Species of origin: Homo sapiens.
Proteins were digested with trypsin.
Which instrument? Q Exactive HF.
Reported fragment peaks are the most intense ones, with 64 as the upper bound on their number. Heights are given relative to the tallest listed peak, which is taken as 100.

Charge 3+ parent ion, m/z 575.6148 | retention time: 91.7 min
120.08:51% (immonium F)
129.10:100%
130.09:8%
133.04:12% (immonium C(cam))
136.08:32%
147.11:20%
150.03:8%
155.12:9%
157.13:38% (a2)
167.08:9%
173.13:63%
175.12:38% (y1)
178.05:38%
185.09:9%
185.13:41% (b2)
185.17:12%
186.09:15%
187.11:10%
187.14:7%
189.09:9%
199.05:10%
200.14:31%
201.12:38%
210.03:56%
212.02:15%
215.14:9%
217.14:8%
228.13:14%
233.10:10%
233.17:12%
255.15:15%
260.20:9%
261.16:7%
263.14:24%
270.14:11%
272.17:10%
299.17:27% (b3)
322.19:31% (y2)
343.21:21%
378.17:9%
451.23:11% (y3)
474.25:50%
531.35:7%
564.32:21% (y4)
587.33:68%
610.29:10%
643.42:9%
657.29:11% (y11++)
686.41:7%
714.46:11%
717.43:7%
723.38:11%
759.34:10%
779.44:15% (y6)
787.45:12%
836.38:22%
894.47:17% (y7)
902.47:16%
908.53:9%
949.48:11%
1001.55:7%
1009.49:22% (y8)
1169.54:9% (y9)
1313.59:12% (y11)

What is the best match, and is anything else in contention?
1. IANLGSC[Carbamidomethyl]N[Deamidated]DSKLEFR: very strong, 99%

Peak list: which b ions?
b2 and b3.

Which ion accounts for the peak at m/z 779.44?
That peak, m/z 779.44, is y6: the last 6 residues (SKLEFR), charge 1+.